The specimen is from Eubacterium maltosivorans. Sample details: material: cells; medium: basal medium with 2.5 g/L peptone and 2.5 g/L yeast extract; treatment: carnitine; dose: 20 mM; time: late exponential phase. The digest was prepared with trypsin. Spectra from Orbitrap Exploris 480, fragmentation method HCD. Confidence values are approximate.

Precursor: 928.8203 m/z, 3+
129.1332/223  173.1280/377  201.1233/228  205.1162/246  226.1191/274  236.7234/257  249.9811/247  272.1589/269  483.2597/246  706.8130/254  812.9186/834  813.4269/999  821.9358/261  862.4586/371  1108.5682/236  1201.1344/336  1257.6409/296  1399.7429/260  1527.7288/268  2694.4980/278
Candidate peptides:
1) SIALGKEQYGIPQKEETVYTNFIR | 90%
Modified residues: none
Monoisotopic mass: 2783.4494 Da
Intensity explained: 52%
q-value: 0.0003
Protein: Flavodoxin family protein (CPZ25_007405, A0A4P9C6P8)
Taxon: Eubacterium maltosivorans
Observed mass: 2783.439 Da
Peaks accounted for: y(6) = 813.4269 | y(13) 2+ = 812.9186 | a(2) = 173.1280 | internal-PQ = 226.1191 | b(3) = 272.1589 | b(15) 2+ = 821.9358 | y(11) = 1399.7429 | b(2) = 201.1233